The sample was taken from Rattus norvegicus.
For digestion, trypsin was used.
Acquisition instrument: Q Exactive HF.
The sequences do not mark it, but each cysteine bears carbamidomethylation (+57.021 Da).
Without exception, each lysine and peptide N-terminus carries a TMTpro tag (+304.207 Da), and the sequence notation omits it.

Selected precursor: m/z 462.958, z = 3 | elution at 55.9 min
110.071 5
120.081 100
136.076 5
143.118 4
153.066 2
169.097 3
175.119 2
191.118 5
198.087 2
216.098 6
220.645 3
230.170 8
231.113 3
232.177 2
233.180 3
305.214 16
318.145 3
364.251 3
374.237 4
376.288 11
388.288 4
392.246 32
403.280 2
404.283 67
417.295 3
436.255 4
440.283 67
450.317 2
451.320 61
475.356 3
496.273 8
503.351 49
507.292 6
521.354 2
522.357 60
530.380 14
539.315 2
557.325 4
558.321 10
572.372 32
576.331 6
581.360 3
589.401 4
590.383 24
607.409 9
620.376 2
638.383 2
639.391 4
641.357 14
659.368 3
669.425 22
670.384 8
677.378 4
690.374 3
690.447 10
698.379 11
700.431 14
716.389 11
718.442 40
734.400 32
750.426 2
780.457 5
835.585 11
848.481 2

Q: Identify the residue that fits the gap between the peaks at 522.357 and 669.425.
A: Taking the difference yields 147.068, in agreement with phenylalanine (F), residue mass 147.068.

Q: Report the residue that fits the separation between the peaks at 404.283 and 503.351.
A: Gap of 99.068 observed, consistent with residue mass 99.068 for valine (V).

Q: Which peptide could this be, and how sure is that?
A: VVSQFAK
Confidence: confident

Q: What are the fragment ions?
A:
- 120.081: Imm-F
- 404.283: b(1)
- 451.320: y(1)
- 522.357: y(2)
- 503.351: b(2)
- 718.442: b(4)
- 572.372: b(3)-H2O
- 590.383: b(3)
- 669.425: y(3)
- 305.214: cleaved tag
- 700.431: b(4)-H2O
- 376.288: a(1)
- 690.447: a(4)
- 216.098: int(SQ)
- 780.457: y(4)-NH3
- 475.356: a(2)
- 198.087: int(SQ-H2O)
- 848.481: b(5)-NH3

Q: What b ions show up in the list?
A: b1, b2, b3 and b4.

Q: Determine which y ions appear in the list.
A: y1, y2 and y3.